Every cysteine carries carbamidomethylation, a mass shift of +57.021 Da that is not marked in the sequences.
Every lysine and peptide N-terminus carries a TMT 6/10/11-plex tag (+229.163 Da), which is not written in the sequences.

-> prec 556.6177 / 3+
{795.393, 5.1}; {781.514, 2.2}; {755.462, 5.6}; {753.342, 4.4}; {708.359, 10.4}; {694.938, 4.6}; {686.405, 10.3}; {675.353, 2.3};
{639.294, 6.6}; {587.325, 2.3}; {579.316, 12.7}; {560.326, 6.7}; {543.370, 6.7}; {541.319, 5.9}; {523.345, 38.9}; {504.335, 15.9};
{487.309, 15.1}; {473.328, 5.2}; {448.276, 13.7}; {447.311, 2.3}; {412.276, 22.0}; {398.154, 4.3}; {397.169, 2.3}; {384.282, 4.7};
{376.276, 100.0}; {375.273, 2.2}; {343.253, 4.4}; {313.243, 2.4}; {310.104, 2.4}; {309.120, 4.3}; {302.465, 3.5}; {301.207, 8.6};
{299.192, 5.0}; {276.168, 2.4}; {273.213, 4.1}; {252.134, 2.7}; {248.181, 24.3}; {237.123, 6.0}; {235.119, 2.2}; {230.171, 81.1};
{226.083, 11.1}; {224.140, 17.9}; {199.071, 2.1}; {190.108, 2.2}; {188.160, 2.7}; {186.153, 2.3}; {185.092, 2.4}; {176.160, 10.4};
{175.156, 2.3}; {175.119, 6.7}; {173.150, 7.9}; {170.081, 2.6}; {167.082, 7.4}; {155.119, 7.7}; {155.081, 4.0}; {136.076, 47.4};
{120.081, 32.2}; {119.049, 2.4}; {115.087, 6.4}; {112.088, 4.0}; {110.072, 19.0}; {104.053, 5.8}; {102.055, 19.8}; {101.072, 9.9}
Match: S(ph)LENQTYFK
Chance of being right: 0.99
Mods: phosphorylation on S1 | Chemical formula: C67[13C]8H117N14[15N]2O24P | Theoretical neutral mass: 1666.8373 Da | Precursor error: -3.6 ppm | Share of listed intensity explained: 54% | Bond coverage: 6 of 8 | Protein match: A-kinase anchor protein 9 (AKAP9, Q99996) | Residues: 2476-2484 | Taxon: Homo sapiens | Neutral mass: 1666.831 Da | Residues the ladder does not order: L2-E3, Q5-T6
Ion assignments:
y_1	376.276
y_2	523.345
y_3	686.405
b_1	397.169
b_3	639.294
b_4	753.342
b_2-98	412.276
b_3-98	541.319
immonium Q	101.072
immonium E	102.055
immonium F	120.081
immonium Y	136.076
whole tag	230.171

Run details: Sample organism: Homo sapiens. Sample conditions: strain: MCF-7; material: cells; mixed conditions: estrogen; estrogen plus rapamycin. The mass spectrometer used for acquisition was Q Exactive.